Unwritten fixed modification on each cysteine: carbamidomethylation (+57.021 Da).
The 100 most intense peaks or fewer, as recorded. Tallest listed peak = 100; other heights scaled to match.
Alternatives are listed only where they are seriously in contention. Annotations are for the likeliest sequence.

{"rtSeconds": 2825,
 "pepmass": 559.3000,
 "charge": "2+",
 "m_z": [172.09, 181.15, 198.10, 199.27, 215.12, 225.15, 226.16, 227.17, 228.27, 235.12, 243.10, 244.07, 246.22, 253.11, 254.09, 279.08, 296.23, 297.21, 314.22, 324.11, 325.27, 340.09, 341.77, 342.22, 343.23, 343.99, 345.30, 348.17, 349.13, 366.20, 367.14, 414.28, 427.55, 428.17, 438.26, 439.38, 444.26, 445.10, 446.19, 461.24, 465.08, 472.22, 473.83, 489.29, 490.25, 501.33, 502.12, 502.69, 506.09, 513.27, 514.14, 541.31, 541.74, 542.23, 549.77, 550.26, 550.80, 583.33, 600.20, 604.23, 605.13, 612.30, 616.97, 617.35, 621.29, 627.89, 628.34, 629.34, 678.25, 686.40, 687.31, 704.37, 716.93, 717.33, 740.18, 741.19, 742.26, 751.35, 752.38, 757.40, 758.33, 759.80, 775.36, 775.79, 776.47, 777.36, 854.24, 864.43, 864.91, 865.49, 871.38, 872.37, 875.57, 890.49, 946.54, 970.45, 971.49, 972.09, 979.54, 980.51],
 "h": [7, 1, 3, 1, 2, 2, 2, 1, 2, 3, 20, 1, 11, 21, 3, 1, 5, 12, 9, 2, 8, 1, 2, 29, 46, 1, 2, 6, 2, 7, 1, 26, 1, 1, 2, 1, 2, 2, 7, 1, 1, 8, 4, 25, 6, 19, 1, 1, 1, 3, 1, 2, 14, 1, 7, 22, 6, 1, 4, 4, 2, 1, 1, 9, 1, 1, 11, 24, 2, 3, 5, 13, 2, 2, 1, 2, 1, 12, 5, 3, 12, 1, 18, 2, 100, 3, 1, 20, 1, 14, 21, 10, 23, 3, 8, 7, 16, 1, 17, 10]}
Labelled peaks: [(246.22, "y2+ +VK"), (343.23, "y3+ +P"), (414.28, "y4+ +A"), (501.33, "y5+ +S"), (629.34, "y6+ +Q"), (776.47, "y7+ +F"), (875.57, "y8+ +V"), (438.26, "y8++"), (946.54, "y9+ +A"), (473.83, "y9++"), (172.09, "b2+ +GN"), (243.10, "b3+ +A"), (342.22, "b4+ +V"), (489.29, "b5+ +F"), (617.35, "b6+ +Q"), (704.37, "b7+ +S"), (775.36, "b8+ +A"), (971.49, "b10+ +PV"), (228.27, "y2-H2O+"), (472.22, "b5-NH3+"), (600.20, "b6-NH3+"), (686.40, "b7-H2O+"), (687.31, "b7-NH3+"), (757.40, "b8-H2O+"), (758.33, "b8-NH3+"), (215.12, "a3+"), (314.22, "a4+"), (550.26, "prec-H2O++"), (490.25, "b5+ 13C"), (777.36, "y7+ 13C")]
Possible identities:
#1 GNAVFQSAPVK [0.99]
Chemical formula: C50H80N14O15
Calculated monoisotopic mass: 1116.5928 Da
Error: -6.5 ppm
Intensity explained: 62%
Bonds covered: 9 of 10
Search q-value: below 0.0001
From protein: V-type proton ATPase subunit a (AB1Y20_021583, A0AB34JLY0)
Order taken from the database: G1-N2

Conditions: The analysed material came from Prymnesium parvum. Enzyme: trypsin. Recorded with CID fragmentation (instrument: Orbitrap Fusion). Expect fragment mass errors of up to 0.5 m/z.